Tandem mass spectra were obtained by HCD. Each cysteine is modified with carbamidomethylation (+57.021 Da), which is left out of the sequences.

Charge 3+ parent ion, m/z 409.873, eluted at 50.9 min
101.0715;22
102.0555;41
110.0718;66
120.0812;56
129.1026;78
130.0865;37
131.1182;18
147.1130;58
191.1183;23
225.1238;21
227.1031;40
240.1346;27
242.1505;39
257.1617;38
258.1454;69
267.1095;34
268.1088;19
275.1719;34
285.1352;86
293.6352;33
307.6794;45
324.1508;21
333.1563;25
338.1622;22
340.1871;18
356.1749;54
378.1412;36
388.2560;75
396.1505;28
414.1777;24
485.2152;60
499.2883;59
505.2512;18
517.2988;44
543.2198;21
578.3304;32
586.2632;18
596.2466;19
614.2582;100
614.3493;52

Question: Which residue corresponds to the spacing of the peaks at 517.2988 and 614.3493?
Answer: Peak-to-peak difference 97.0505; matches proline (P), residue mass 97.0528.

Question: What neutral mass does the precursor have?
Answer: With 1.00728 as the proton mass, (m/z − 1.00728) × 3 = 1226.597 Da.

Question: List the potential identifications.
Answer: AFHEQ(deam)PELQK [99%]

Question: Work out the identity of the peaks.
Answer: Q immonium = 101.0715, E immonium = 102.0555, H immonium = 110.0718, F immonium = 120.0812, y1-H2O = 129.1026, y1-NH3 = 130.0865, y1 = 147.1130, a2 = 191.1183, int. Q(deam)P = 227.1031, int. LQ = 242.1505, y2-H2O = 257.1617, y2-NH3 = 258.1454, int. HE = 267.1095, y2 = 275.1719, int. FH = 285.1352, y5^2 = 307.6794, b3-H2O = 338.1622, int. PEL = 340.1871, b3 = 356.1749, int. HEQ(deam)-H2O = 378.1412, y3 = 388.2560, int. HEQ(deam) = 396.1505, int. FHE = 414.1777, b4 = 485.2152, y4-H2O = 499.2883, y8^2 = 505.2512, y4 = 517.2988, int. FHEQ(deam) = 543.2198, a5 = 586.2632, b5-H2O = 596.2466, b5 = 614.2582, y5 = 614.3493